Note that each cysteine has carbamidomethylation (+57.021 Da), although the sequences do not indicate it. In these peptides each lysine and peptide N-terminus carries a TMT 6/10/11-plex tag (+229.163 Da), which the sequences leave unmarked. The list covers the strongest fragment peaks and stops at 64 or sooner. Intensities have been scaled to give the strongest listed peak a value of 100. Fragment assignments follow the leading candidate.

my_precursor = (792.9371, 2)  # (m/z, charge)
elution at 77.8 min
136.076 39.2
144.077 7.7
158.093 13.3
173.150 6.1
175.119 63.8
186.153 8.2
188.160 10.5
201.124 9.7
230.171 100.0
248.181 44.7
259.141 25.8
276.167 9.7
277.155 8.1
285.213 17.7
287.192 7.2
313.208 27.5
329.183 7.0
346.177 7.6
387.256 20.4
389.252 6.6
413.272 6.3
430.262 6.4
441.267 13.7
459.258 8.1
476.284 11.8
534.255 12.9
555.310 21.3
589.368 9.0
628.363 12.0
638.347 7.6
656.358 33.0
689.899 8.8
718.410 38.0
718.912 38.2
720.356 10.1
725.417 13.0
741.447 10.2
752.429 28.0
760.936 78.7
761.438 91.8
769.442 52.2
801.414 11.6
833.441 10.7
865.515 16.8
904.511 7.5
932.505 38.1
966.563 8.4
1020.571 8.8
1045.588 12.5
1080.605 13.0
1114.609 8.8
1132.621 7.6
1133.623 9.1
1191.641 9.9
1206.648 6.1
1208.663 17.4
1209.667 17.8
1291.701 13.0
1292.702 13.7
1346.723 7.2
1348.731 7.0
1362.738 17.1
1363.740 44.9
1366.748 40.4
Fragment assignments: 230.171 tag ion, 761.438 p-CH4SO(2+)+i, 760.936 p-CH4SO(2+), 175.119 y1, 769.442 b5-CH4SO, 136.076 imm(Y), 932.505 b6-CH4SO, 656.358 b4-CH4SO, 752.429 y6, 259.141 y2-NH3, 555.310 b3-CH4SO, 1209.667 y10+i, 1208.663 y10, 865.515 y7, 441.267 b2-CH4SO, 1292.702 b9-H2O+i, 158.093 y1-NH3, 1080.605 y9, 1291.701 b9-H2O, 1045.588 b7-CH4SO, 476.284 y4, 833.441 b5, 720.356 b4, 1191.641 y10-NH3, 276.167 y2, 1133.623 b8-CH4SO+i, 589.368 y5, 966.563 y8, 459.258 y4-NH3, 1132.621 b8-CH4SO, 329.183 int(NTL), 389.252 y3
Candidate: M(ox)QNTLYLSLTR
Match confidence: confident
PTMs: oxidation on M1 | Elemental formula: C66[13C]4H118N17[15N]O21S | Monoisotopic mass: 1583.8544 Da | Intensity explained: 62% | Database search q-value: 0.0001 | Protein match: Leucine-rich repeat LGI family member 2 (Lgi2, Q8K4Z0) | Taxon: Mus musculus

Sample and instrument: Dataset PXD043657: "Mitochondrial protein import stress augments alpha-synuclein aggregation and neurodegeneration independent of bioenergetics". This sample is of Mus musculus origin. The sample: material: spinal cord, Triton X-100 insoluble fraction; extract: 0.5% Triton X-100 insoluble fraction. Digestion: trypsin. The spectra were recorded on Orbitrap Fusion Lumos.